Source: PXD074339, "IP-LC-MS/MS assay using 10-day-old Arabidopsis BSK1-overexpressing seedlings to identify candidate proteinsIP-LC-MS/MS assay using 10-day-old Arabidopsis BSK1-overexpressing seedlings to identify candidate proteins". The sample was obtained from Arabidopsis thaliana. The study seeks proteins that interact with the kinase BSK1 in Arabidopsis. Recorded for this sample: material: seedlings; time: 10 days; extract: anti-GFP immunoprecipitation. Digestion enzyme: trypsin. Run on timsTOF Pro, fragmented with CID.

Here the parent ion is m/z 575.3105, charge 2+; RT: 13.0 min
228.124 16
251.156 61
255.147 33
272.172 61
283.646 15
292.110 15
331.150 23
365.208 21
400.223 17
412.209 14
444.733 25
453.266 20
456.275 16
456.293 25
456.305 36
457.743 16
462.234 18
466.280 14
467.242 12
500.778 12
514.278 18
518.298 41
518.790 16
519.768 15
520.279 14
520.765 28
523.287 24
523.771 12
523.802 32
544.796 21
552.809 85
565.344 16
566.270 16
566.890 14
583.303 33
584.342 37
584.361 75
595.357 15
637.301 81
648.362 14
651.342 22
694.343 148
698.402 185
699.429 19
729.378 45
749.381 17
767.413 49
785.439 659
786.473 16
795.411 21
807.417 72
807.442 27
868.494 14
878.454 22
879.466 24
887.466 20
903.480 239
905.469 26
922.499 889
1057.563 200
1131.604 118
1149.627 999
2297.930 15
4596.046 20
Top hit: [Carbamidomethyl]-GLHSNQIAPR [80%]; alternatively anything else [20%]
Measured neutral mass: 1148.606 Da
Peaks accounted for: 1149.627 parent; 922.499 y8; 785.439 y7; 698.402 y6; 694.343 b6; 584.361 y5; 807.417 b7; 272.172 y2; 767.413 y7-18; 518.298 y9(2+); 255.147 y2-17; 905.469 y8-17; 456.293 y4; 878.454 b8; 566.270 b5